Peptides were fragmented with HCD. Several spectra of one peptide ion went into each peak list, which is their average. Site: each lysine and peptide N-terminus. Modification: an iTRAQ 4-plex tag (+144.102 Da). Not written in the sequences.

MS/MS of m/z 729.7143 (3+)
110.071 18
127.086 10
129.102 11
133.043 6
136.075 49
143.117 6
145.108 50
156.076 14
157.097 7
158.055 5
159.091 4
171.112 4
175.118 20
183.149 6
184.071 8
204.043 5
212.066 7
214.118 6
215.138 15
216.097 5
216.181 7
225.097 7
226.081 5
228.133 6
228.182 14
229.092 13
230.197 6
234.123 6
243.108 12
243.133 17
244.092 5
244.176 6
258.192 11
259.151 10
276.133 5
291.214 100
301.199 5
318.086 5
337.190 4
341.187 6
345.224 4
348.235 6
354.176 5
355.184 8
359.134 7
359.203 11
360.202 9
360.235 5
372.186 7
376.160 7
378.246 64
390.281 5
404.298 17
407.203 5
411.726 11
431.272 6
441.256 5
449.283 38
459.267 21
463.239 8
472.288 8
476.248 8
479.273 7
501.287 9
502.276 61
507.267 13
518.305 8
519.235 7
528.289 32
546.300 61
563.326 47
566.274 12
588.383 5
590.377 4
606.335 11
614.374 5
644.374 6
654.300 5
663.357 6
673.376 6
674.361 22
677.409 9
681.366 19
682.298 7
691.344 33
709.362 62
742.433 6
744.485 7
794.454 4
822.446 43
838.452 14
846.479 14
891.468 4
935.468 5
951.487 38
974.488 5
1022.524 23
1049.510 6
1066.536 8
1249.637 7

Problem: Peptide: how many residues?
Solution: A total of 17 residues.

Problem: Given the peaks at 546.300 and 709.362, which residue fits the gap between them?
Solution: Difference 163.062, in line with tyrosine (Y) (residue mass 163.063).

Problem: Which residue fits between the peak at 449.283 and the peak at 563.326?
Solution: The residue matching the gap of 114.043 is asparagine (N), residue mass 114.043.

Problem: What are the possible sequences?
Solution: LSNSYLEAVNNFQNASK
How sure: 0.99
Alternative assignments: none in contention

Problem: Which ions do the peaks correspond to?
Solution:
ion	m/z
y1	291.214
y2	378.246
y3	449.283
y4	563.326
y6	838.452
y8	1066.536
b1	258.192
b2	345.224
b3	459.267
b4	546.300
b5	709.362
b6	822.446
b7	951.487
b8	1022.524
y2-H2O	360.235
y5-H2O	673.376
y5-NH3	674.361
y5-H2O^2	337.190
y7-NH3	935.468
y8-NH3	1049.510
b3-H2O	441.256
b4-H2O	528.289
a1	230.197
a3	431.272
a4	518.305
a5	681.366
a6	794.454
internal-AV-CO	143.117
internal-AV	171.112
internal-VN	214.118
internal-LE-CO	215.138
internal-NN	229.092
internal-QN	243.108
internal-LE	243.133
internal-FQ	276.133
internal-NNF	376.160
immonium Y	136.075
cleaved tag	145.108

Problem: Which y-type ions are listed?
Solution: y1, y2, y3, y4, y6 and y8.

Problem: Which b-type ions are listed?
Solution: b1, b2, b3, b4, b5, b6, b7 and b8.

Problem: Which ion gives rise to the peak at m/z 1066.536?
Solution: At m/z 1066.536: y8, corresponding to the last 8 residues (NNFQNASK), charge 1+.